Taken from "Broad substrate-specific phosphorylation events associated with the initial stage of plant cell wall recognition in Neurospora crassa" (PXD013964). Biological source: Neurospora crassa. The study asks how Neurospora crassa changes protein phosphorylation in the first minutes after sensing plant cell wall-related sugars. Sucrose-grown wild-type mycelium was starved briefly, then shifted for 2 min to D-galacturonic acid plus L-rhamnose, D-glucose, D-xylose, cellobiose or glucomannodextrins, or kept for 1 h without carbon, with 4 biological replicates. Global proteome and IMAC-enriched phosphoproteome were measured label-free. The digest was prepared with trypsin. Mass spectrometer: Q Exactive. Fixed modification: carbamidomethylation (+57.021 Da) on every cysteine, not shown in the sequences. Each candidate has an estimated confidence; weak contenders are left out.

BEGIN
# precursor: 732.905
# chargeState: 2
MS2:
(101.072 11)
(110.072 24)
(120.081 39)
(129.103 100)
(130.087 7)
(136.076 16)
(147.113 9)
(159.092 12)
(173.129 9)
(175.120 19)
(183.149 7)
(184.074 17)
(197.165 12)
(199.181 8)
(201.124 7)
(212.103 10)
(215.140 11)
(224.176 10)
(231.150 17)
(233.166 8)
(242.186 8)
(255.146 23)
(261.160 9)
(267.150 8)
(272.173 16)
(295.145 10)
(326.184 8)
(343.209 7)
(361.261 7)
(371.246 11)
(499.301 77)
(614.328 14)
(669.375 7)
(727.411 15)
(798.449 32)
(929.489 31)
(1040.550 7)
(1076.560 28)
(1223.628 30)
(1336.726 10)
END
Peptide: KLFFMAIDGVAPR
Match probability: 99%
Elemental formula: C69H109N17O16S; Theoretical neutral mass: 1463.7959 Da; Explained intensity: 59%; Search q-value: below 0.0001; Precursor neutral mass: 1463.795 Da; Residues the ladder does not order: G9-V10
Fragment annotation: y1 +R at 175.120 | y2 +P at 272.173 | y3 +A at 343.209 | y5 +GV at 499.301 | y6 +D at 614.328 | y7 +I at 727.411 | y8 +A at 798.449 | y9 +M at 929.489 | y10 +F at 1076.560 | y11 +F at 1223.628 | y12 +L at 1336.726 | b2 +KL at 242.186 | y2-NH3 at 255.146 | y3-NH3 at 326.184 | b2-H2O at 224.176 | b3-H2O at 371.246 | a3 at 361.261 | internal LF-CO at 233.166 | internal LF at 261.160 | internal FF-CO at 267.150 | internal FF at 295.145 | F immonium at 120.081